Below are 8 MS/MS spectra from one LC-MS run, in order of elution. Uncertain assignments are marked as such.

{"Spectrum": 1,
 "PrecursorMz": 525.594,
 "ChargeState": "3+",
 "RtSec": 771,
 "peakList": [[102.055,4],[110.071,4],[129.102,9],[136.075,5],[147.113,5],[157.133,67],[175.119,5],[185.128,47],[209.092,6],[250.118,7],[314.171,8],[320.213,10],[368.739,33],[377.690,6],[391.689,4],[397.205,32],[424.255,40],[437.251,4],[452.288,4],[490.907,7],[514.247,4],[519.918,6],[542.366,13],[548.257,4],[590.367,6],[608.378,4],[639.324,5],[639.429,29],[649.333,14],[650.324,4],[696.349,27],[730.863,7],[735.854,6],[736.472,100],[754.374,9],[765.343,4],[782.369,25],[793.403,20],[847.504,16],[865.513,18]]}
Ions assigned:
* 175.119 = y1
* 437.251 = y3
* 639.324 = y5
* 696.349 = y6
* 793.403 = y7
* 397.205 = y7 2+
* 649.333 = y11 2+
* 730.863 = y12 2+
* 548.257 = b4
* 782.369 = b6
* 391.689 = b6 2+
* 765.343 = b6-NH3
* 250.118 = a2
* 754.374 = a6
* 519.918 = parent-NH3 3+
* 110.071 = imm. H
* 136.075 = imm. Y
Proposed sequence: NYNRPHPGCVVYR (99%)
Further peaks fit a co-eluting peptide: AIEPPPGIKK, charge 2, m/z 525.32; its peaks: y1 147.113, b2 185.128, b3 314.171, y5 542.366, y7 736.472, y8 865.513

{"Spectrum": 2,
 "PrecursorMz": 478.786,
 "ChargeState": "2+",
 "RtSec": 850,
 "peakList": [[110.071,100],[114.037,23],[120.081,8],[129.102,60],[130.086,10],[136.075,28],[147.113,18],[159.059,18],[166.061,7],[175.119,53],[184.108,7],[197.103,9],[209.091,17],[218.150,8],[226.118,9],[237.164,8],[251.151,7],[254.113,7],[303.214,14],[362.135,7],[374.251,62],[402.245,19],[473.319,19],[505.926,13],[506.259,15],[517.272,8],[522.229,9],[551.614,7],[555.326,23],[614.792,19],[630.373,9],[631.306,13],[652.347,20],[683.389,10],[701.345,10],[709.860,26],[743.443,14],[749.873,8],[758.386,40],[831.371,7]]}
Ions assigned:
* 175.119 = y1
* 402.245 = y3
* 517.272 = y4
* 743.443 = y6
* 555.326 = b5
* 683.389 = b6
* 197.103 = b2-NH3
Proposed sequence: GRLLDQVR (99%)

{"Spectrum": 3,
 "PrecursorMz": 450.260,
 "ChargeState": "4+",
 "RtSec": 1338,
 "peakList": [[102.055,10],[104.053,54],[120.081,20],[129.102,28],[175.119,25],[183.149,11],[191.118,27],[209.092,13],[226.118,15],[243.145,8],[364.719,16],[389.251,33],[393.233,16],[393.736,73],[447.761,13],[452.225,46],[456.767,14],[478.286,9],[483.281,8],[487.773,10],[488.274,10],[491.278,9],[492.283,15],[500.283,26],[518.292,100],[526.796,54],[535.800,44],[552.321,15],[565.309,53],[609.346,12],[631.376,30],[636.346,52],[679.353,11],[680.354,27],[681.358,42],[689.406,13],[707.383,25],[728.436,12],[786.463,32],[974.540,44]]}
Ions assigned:
* 175.119 = y1
* 389.251 = y3
* 518.292 = y4
* 631.376 = y5
* 728.436 = y6
* 364.719 = y6 2+
* 456.767 = b9 2+
* 492.283 = b10 2+
* 535.800 = b11 2+
* 500.283 = y4-H2O
* 447.761 = b9-H2O 2+
* 483.281 = b10-H2O 2+
* 526.796 = b11-H2O 2+
* 102.055 = imm. E
Proposed sequence: LRDKLGAASASPLETLR (90%)
Further peaks fit a co-eluting peptide: MNKPGLAALNYR, charge 3, m/z 449.91; its peaks: y3 452.225, y4 565.309, y5 636.346, y6 707.383, y9 974.540

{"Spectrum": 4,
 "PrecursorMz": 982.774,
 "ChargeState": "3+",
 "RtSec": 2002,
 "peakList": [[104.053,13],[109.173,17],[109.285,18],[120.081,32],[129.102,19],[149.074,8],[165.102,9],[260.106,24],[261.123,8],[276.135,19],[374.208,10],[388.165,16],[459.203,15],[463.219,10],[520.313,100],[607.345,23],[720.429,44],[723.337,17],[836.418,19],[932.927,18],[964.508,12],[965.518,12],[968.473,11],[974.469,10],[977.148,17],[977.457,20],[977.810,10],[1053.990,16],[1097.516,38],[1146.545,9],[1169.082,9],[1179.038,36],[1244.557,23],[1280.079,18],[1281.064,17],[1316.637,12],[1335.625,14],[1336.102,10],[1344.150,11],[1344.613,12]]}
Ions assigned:
* 1053.990 = y19 2+
* 1097.516 = y20 2+
* 1179.038 = y21 2+
* 1244.557 = y22 2+
* 1280.079 = y23 2+
* 260.106 = b2
* 388.165 = b3
* 459.203 = b4
* 129.102 = y1-H2O
* 104.053 = imm. M
* 120.081 = imm. F
Proposed sequence: MQQAMYSGNAPADMDKFVEEAREEAK (90%)

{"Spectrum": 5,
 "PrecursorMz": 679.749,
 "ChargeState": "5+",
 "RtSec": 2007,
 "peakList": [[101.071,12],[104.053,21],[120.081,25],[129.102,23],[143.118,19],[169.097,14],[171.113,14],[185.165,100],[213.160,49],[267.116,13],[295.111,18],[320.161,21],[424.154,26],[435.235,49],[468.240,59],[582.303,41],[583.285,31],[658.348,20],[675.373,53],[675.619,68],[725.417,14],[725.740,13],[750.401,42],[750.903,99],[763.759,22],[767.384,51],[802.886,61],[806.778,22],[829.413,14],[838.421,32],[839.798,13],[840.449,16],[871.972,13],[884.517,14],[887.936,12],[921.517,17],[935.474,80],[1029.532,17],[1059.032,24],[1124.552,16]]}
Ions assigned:
* 435.235 = y3
* 582.303 = y4
* 767.384 = y6
* 838.421 = y7
* 935.474 = y8
* 468.240 = y8 2+
* 213.160 = b2
* 185.165 = a2
* 143.118 = int(GI-CO)
* 169.097 = int(PA)
* 171.113 = int(GI)
* 101.071 = imm. Q
* 104.053 = imm. M
* 120.081 = imm. F
Proposed sequence: LVEGITLHPIYNKWDEHSPVMPAGQFPYR (50%); or LVEGITLHPIYNKWDEHAPVM[Oxidation]PAGQFPYR (40%)

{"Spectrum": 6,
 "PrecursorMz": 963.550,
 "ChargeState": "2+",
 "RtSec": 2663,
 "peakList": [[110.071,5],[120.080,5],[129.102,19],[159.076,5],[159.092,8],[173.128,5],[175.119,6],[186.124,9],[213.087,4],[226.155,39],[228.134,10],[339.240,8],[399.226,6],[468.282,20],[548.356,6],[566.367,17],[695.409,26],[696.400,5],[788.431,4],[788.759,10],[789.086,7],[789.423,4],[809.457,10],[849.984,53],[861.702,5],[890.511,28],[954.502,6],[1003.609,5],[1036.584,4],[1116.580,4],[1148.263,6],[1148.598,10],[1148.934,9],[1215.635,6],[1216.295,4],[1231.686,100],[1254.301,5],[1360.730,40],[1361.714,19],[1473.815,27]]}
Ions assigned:
* 175.119 = y1
* 890.511 = y8
* 1231.686 = y11
* 1360.730 = y12
* 1473.815 = y13
* 849.984 = y15 2+
* 228.134 = b2
* 566.367 = b5
* 695.409 = b6
* 1036.584 = b9
* 548.356 = b5-H2O
* 226.155 = int(PK)
* 339.240 = int(PKL)
* 468.282 = int(PKLE)
* 120.080 = imm. F
Proposed sequence: LNPKLEPMLPGLSTLFR (90%)

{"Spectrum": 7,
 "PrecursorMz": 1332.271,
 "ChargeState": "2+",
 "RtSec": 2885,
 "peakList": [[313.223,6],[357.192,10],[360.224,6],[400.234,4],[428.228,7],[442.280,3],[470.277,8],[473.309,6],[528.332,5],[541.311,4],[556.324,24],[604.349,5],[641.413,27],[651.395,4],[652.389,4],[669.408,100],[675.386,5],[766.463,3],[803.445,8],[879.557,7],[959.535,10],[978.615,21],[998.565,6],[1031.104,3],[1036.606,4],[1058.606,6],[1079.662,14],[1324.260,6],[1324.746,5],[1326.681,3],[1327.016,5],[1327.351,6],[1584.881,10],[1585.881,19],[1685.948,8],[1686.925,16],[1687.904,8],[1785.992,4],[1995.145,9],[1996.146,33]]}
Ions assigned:
* 360.224 = y3
* 473.309 = y4
* 604.349 = y5
* 675.386 = y6
* 803.445 = y7
* 959.535 = y9
* 1058.606 = y10
* 1584.881 = y15
* 1995.145 = y19
* 313.223 = b3
* 556.324 = b5
* 669.408 = b6
* 766.463 = b7
* 978.615 = b9
* 1079.662 = b10
* 651.395 = b6-H2O
* 652.389 = b6-NH3
* 528.332 = a5
* 641.413 = a6
* 357.192 = int(LGW)
* 428.228 = int(ALGW)
* 470.277 = int(LGWI)
Proposed sequence: KALGWIPLVTPTSQIVGVQAMLNVK (99%)

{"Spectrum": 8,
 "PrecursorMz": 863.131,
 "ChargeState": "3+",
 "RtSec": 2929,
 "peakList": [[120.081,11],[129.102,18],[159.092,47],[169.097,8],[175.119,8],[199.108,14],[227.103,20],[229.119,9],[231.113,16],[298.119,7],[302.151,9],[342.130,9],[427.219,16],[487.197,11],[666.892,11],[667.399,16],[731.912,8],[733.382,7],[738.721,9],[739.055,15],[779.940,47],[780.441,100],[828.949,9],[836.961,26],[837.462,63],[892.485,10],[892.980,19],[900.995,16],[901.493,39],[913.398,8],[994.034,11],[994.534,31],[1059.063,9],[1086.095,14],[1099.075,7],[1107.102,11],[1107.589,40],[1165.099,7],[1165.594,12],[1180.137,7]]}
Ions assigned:
* 175.119 = y1
* 994.034 = y17 2+
* 1086.095 = y19 2+
* 1180.137 = y21 2+
* 229.119 = b2
* 1165.594 = b11-H2O
Proposed sequence: VETSPSEIIQVLISKTMKPEDSR (60%); or none of these (40%)

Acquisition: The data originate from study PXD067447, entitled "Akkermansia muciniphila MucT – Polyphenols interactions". The sample derives from Akkermansia muciniphila ATCC BAA-835. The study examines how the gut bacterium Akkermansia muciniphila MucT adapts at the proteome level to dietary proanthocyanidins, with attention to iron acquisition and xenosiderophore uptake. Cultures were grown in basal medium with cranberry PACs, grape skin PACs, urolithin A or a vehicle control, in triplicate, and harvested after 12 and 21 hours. Conditions of this sample: strain: MucT (ATCC BAA-835); material: cells; medium: basal medium; treatment: vehicle control; time: 21 h. Digestion enzyme: trypsin. Acquisition: HCD on Orbitrap Exploris 480.